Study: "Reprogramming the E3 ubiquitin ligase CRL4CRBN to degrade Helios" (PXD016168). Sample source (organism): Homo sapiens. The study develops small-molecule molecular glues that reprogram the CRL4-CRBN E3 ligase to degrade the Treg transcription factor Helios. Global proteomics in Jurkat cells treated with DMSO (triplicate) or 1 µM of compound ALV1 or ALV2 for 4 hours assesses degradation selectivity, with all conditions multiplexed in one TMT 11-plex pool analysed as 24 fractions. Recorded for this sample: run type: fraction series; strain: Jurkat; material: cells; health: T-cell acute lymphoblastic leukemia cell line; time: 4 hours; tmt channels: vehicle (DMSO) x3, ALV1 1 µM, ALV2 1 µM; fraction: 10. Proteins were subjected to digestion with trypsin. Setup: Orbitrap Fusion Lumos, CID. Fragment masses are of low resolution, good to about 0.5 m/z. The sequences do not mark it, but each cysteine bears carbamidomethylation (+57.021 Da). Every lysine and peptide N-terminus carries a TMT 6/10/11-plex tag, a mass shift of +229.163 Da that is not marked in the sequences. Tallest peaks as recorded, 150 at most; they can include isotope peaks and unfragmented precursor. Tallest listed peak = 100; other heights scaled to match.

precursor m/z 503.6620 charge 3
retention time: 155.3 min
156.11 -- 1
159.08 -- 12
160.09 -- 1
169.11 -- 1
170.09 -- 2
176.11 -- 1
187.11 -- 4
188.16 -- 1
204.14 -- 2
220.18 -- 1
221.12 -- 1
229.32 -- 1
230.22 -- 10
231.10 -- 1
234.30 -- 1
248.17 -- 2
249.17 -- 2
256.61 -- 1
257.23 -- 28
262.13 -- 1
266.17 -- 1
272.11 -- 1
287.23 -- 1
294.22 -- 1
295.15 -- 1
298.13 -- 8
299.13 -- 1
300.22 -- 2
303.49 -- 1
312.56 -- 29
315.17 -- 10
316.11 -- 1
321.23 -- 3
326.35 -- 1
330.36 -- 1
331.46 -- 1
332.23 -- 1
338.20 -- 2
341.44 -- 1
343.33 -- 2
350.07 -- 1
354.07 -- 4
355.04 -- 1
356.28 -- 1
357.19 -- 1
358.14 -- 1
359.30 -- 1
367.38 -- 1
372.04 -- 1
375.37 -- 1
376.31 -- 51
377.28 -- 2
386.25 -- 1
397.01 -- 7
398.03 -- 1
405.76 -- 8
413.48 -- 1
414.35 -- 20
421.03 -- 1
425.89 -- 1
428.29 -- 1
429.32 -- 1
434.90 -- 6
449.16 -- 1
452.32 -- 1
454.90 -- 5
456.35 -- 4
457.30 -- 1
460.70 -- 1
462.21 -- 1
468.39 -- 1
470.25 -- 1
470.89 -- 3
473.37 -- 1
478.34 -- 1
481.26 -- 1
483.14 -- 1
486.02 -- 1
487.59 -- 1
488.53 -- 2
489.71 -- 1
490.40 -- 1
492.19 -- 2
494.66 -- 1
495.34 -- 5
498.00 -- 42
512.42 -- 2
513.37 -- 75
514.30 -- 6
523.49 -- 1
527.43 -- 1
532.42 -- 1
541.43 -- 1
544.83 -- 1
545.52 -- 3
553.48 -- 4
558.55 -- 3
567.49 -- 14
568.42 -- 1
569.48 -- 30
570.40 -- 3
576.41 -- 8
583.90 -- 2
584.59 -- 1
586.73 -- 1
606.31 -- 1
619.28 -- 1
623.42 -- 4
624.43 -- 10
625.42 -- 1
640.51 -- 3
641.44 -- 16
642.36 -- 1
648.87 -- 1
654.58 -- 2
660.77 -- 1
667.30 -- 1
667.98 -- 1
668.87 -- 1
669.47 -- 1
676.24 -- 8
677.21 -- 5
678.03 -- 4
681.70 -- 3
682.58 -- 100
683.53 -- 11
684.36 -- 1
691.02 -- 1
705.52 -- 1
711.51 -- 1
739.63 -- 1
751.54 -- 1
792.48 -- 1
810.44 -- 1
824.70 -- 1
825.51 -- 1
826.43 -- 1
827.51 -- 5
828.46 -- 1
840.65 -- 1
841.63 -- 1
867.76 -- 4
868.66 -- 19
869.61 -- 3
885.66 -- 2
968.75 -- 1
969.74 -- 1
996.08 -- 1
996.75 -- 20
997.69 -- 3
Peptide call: LLLIWQHK
Reliability: 0.99
Mass error: -0.2 ppm | Cleavages seen: 7 of 7 | From protein: E3 ubiquitin-protein ligase UBR4 (UBR4, Q5T4S7) | Measured neutral mass: 1507.964 Da | Stretches of unproven order: none
Peak annotations:
- y1, 376.31
- y2, 513.37
- y2++, 257.23
- y3, 641.44
- y3++, 321.23
- y4, 827.51
- y4++, 414.35
- y5++, 470.89
- y7++, 583.90
- b2, 456.35
- b3, 569.48
- b4, 682.58
- b5, 868.66
- b5++, 434.90
- b6, 996.75
- b7++, 567.49
- y2-H2O, 495.34
- y3-H2O, 623.42
- y3-NH3, 624.43
- a1, 315.17
- prec-H2O+++, 498.00
- immonium W, 159.08
- y1 M+1, 377.28
- b2 M+1, 457.30
- y2 M+1, 514.30
- b3 M+1, 570.40
- y3-NH3 M+1, 625.42
- y3 M+1, 642.36
- b4 M+1, 683.53
- y4 M+1, 828.46
- b5 M+1, 869.61
- b6 M+1, 997.69